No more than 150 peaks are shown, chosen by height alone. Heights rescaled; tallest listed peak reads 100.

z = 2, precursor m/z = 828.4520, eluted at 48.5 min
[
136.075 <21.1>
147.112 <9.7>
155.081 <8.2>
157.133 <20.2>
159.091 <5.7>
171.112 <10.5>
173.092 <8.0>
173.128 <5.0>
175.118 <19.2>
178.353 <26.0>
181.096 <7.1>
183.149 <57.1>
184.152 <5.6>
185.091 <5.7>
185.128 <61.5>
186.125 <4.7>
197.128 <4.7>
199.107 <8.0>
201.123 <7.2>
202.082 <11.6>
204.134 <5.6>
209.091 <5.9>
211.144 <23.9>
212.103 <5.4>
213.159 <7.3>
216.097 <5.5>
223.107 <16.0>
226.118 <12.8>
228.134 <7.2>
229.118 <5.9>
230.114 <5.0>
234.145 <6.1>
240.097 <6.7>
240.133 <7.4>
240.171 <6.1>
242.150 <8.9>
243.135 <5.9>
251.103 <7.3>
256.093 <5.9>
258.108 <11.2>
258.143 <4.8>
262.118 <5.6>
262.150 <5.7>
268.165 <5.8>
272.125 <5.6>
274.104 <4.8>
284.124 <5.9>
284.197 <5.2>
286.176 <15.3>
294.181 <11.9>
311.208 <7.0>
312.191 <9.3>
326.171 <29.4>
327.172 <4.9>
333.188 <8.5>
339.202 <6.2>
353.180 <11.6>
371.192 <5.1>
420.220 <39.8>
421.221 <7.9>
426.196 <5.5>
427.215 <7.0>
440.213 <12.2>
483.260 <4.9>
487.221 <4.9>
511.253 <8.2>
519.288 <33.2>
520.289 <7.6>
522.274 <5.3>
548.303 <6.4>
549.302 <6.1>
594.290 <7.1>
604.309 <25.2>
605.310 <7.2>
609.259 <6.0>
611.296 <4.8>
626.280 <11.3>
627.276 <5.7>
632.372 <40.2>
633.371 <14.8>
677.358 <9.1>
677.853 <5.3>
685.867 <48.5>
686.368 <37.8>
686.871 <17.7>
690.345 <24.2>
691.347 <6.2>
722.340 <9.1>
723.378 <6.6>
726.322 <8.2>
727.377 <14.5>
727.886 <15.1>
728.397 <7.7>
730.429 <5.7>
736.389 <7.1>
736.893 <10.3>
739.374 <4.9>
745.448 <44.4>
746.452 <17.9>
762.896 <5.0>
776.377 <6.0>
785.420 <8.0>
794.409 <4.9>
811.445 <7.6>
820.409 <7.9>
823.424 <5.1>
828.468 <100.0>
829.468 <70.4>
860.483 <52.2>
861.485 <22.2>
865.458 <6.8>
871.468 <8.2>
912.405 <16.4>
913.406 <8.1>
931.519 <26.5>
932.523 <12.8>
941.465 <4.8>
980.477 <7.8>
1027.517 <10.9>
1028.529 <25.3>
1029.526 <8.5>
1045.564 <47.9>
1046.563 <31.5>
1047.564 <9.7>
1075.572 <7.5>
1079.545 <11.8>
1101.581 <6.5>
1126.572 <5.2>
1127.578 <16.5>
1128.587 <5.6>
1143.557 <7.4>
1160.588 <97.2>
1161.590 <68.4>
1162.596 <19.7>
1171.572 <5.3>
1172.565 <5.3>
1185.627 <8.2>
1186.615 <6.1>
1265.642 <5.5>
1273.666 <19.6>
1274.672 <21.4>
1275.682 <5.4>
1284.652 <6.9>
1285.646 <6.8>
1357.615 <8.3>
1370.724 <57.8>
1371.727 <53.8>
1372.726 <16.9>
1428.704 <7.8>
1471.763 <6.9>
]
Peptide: IATPIDNADIIVSASR
Conf.: 99%
Calculated mass: 1654.8890 Da
Error: +0.3 ppm
Cleavages seen: 14 of 15
Source protein: Small ribosomal subunit protein RACK1z (RACK1A, O24456)
Position in protein: 21-36
Organism: Arabidopsis thaliana
Observed mass: 1654.889 Da
Residues the ladder does not order: I1-A2
Fragment matches:
- int. AT-H2O, 155.08
- a2, 157.13
- int. TP-CO, 171.11
- int. AT, 173.09
- y1, 175.12
- int. TP-H2O, 181.10
- int. PI-CO, 183.15
- int. PI-CO iso1, 184.15
- b2, 185.13
- int. TP, 199.11
- int. ID-CO, 201.12
- int. PI, 211.14
- int. IV, 213.16
- int. ID, 229.12
- int. VSA-H2O, 240.13
- int. VSA, 258.14
- y2, 262.15
- b3-H2O, 268.17
- b3, 286.18
- int. TPI-H2O, 294.18
- int. TPI, 312.19
- int. PID, 326.17
- int. PID iso1, 327.17
- y3, 333.19
- y4, 420.22
- y4 iso1, 421.22
- int. TPID, 427.22
- int. PIDN, 440.21
- int. PIDNA, 511.25
- y5, 519.29
- y5 iso1, 520.29
- int. PIDNAD, 626.28
- y6, 632.37
- y6 iso1, 633.37
- y13-NH3^2+, 677.36
- y13^2+, 685.87
- y13^2+ iso1, 686.37
- y13^2+ iso2, 686.87
- y14-H2O^2+, 727.38
- y14^2+, 736.39
- y14^2+ iso1, 736.89
- y7, 745.45
- y7 iso1, 746.45
- y15-H2O^2+, 762.90
- y8, 860.48
- y8 iso1, 861.49
- y9, 931.52
- y9 iso1, 932.52
- y10-NH3, 1028.53
- y10-NH3 iso1, 1029.53
- y10, 1045.56
- y10 iso1, 1046.56
- y10 iso2, 1047.56
- y11-NH3, 1143.56
- y11, 1160.59
- y11 iso1, 1161.59
- y11 iso2, 1162.60
- y12, 1273.67
- y12 iso1, 1274.67
- y12 iso2, 1275.68
- y13, 1370.72
- y13 iso1, 1371.73
- y13 iso2, 1372.73
- y14, 1471.76

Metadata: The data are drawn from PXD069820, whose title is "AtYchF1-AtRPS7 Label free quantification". Sample organism: Arabidopsis thaliana. Recorded for this sample: material: whole seedlings; time: 11 days old. For digestion, trypsin was used. Fragmentation was carried out by HCD, with Orbitrap Fusion Lumos as the instrument.